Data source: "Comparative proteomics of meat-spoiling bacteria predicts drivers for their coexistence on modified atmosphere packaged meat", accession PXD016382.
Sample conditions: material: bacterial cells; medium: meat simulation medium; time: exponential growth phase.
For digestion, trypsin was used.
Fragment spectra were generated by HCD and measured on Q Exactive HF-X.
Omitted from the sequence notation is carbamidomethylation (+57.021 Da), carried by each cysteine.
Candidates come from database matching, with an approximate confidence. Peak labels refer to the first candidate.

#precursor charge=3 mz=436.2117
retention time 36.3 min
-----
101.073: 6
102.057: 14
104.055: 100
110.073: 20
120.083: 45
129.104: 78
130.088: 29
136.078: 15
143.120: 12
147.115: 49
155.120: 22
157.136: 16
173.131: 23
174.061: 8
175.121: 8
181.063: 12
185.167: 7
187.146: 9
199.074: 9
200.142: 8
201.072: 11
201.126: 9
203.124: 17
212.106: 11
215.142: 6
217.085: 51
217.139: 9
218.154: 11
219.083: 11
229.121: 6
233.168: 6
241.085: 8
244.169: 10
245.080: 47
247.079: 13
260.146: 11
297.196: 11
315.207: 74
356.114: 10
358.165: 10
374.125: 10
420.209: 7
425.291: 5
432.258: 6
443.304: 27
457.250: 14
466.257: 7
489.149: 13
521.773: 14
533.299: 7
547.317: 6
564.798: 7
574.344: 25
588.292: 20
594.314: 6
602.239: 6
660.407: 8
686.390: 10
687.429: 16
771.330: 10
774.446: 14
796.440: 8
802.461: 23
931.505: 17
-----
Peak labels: 147.115 = y1 +K | 218.154 = y2 +A | 315.207 = y3 +P | 443.304 = y4 +K | 574.344 = y5 +M | 687.429 = y6 +L | 802.461 = y7 +D | 931.505 = y8 +E | 466.257 = y8(2+) | 588.292 = y10(2+) +DE | 247.079 = b2 +MD | 129.104 = y1-18 | 130.088 = y1-17 | 200.142 = y2-18 | 201.126 = y2-17 | 297.196 = y3-18 | 425.291 = y4-18 | 457.250 = y8-18(2+) | 521.773 = y9-18(2+) | 219.083 = a2 | 217.085 = internal-DE-28 | 229.121 = internal-DL | 245.080 = internal-DE | 260.146 = internal-MK | 356.114 = internal-DEE-18 | 358.165 = internal-EDL | 374.125 = internal-DEE | 102.057 = imm E | 104.055 = imm M
Top candidate: MDEEDLMKPAK
How sure: firm
Modified residues: none
Calculated mass: 1305.5945 Da
Error: +14.4 ppm
Share of listed intensity explained: 64%
Bond coverage: 10 of 10
Precursor neutral mass: 1305.613 Da
Order not shown by the fragments: none